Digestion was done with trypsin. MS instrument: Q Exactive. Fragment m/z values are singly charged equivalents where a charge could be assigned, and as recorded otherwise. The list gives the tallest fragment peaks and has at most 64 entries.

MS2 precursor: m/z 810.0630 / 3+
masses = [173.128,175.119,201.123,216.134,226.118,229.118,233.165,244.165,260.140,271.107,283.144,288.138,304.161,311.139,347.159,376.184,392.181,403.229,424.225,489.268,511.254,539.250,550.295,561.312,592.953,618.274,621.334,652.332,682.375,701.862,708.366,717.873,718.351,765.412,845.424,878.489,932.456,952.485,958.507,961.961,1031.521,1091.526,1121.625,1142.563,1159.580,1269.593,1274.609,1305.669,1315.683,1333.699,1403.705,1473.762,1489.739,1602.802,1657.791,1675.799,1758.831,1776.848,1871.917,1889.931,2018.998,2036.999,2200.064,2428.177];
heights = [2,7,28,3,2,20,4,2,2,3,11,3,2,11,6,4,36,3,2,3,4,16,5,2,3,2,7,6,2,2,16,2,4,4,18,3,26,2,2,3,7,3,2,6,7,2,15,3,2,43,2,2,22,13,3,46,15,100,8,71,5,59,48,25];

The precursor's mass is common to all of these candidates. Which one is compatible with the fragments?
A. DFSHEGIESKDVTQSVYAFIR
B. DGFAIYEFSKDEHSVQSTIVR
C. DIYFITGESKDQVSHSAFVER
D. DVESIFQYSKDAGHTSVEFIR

Answer: C

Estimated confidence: firm, 99%
Assignments:
* 175.119 = y1
* 201.123 = a2
* 216.134 = internal SK
* 229.118 = b2
* 283.144 = internal YF-CO
* 304.161 = y2
* 311.139 = internal YF
* 376.184 = internal FVE
* 392.181 = b3
* 403.229 = y3
* 424.225 = internal IYF
* 511.254 = a4
* 539.250 = b4
* 550.295 = y4
* 621.334 = y5
* 652.332 = b5
* 701.862 = y12(2+)
* 708.366 = y6
* 845.424 = y7
* 932.456 = y8
* 1031.521 = y9
* 1091.526 = y19-H2O(2+)
* 1142.563 = y10-NH3
* 1159.580 = y10
* 1269.593 = b11
* 1274.609 = y11
* 1489.739 = y13
* 1657.791 = y15-H2O
* 1675.799 = y15
* 1758.831 = y16-H2O
* 1776.848 = y16
* 1871.917 = y17-H2O
* 1889.931 = y17
* 2018.998 = y18-H2O
* 2036.999 = y18
* 2200.064 = y19
* 2428.177 = parent